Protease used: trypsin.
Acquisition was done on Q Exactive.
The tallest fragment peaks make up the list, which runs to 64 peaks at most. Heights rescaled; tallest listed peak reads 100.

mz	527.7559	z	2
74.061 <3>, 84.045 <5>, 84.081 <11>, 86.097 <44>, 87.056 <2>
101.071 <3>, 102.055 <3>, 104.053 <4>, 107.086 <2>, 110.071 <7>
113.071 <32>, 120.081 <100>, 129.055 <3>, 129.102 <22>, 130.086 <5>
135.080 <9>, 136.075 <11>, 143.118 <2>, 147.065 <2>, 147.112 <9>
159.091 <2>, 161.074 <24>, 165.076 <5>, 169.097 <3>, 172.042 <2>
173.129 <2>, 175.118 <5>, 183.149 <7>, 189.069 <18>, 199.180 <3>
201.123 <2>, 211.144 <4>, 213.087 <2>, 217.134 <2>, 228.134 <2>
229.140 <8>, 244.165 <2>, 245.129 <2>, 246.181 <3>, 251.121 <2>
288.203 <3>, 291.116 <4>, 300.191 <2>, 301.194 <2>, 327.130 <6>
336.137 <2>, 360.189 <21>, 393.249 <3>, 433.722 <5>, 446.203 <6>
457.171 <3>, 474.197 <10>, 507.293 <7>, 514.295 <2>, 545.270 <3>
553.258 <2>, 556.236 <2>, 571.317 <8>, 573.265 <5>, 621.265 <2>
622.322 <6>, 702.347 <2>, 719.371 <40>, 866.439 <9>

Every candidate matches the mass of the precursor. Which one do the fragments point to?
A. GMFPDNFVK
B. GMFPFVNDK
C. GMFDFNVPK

GMFPDNFVK, labeled A. Matching b and y ions: 11 for A, 8 for B and 9 for C.

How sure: 99%
Marked peaks: 84.081 -> K-NH3 immonium, 87.056 -> N immonium, 104.053 -> M immonium, 120.081 -> F immonium, 129.102 -> y1-H2O, 130.086 -> y1-NH3, 147.112 -> y1, 161.074 -> a2, 189.069 -> b2, 213.087 -> int. PD, 217.134 -> int. FP-CO, 245.129 -> int. FP, 246.181 -> y2, 327.130 -> int. PDN, 336.137 -> b3, 360.189 -> y6^2, 393.249 -> y3, 433.722 -> y7^2, 474.197 -> int. FPDN, 507.293 -> y4, 573.265 -> int. PDNFV, 622.322 -> y5, 702.347 -> y6-NH3, 719.371 -> y6, 866.439 -> y7